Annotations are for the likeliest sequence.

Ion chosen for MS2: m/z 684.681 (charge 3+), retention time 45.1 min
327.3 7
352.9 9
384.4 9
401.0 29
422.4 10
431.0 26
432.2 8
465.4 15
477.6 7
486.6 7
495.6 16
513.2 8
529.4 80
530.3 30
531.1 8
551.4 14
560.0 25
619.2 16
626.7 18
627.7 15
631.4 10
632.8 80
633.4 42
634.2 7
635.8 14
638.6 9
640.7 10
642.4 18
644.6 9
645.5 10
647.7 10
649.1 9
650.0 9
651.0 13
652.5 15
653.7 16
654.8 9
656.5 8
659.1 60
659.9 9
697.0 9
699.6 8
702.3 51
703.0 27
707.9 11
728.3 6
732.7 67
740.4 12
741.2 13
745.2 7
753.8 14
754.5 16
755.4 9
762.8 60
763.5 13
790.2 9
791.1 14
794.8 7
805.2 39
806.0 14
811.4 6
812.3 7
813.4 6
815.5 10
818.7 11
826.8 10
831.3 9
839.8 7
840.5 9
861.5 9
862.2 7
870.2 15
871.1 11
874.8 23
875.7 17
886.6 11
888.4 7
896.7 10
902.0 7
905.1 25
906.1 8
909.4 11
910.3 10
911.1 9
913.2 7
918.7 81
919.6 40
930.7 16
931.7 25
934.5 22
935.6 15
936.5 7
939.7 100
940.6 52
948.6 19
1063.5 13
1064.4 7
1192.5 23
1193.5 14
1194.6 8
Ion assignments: 560.0: y8++; 762.8: y11++ +LYE; 905.1: y14++ +LGD; 529.4: b5; 642.4: b6 +L; 934.5: b8 +YE; 1063.5: b9 +E; 1192.5: b10 +E; 740.4: b12++ +MR; 805.2: b13++ +E; 861.5: b14++ +L; 939.7: b15++ +R; 530.3: b5 13C; 935.6: b8 13C; 1064.4: b9 13C; 1193.5: b10 13C
Sequence: SRLGDLYEEEMRELRR, near certain
Modified residues: none
Chemical formula: C85H142N28O29S
Share of listed intensity explained: 27%
Neutral mass: 2051.021 Da
Order not fixed by the main ion series: S1-R2, L3-D5, Y7-E8, M11-R12

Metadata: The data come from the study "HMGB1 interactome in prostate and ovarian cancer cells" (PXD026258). The sample was obtained from Homo sapiens. Affinity purification-mass spectrometry was used to map the HMGB1 interactome in prostate (PC-3) and ovarian (SKOV-3) cancer cell lines, from whole cell lysates and from nuclear and cytoplasmic extracts, each with an isotype IgG control. A THOC5 immunoprecipitation from PC-3 cells tested the link between the THOC and septin complexes. Sample details: material: cancer cells. The protease here was trypsin. Spectra from LTQ Orbitrap Velos, fragmentation method CID. Low-resolution MS/MS; allow 0.5 m/z on fragment masses.